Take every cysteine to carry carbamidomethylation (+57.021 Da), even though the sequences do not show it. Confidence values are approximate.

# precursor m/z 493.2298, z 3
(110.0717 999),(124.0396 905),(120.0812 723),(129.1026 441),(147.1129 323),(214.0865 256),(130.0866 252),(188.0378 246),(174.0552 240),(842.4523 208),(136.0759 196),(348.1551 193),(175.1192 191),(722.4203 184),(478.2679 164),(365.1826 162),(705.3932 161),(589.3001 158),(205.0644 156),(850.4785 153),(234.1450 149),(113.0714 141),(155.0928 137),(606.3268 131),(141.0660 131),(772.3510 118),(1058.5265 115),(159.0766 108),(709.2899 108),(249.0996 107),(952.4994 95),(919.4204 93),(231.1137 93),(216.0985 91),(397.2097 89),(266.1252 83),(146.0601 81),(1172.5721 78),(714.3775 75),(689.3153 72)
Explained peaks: imm. H (110.0717), y1-18 (129.1026), y1 (147.1129), y1-17 (130.0866), y6 (842.4523), y2-17 (348.1551), y3 (478.2679), y2 (365.1826), y5 (705.3932), y4-17 (589.3001), b2 (205.0644), y4 (606.3268), b2-64 (141.0660), y8 (1058.5265), b7-64 (709.2899), y9 (1172.5721)
Hits:
1) GM[Oxidation]TNSEHVQLW[Dioxidation]K | 90%
Molecular formula: C62H96N18O22S | Theoretical neutral mass: 1476.6667 Da | Mass error: +0.6 ppm | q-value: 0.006 | Precursor neutral mass: 1476.668 Da | Order not fixed by the main ion series: G1-M2, S5-E6

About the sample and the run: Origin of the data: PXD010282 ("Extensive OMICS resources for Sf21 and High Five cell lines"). Organisms in this study: Spodoptera frugiperda and Trichoplusia ni. Conditions of this sample: strain: Sf21; material: cells; extract: tryptic peptides, high pH reversed-phase prefractionated; method: MaxQuant Andromeda peak list, HCD FTMS. Digestion protease: trypsin. Where isotope peaks gave a fragment's charge, it was converted to its singly charged m/z.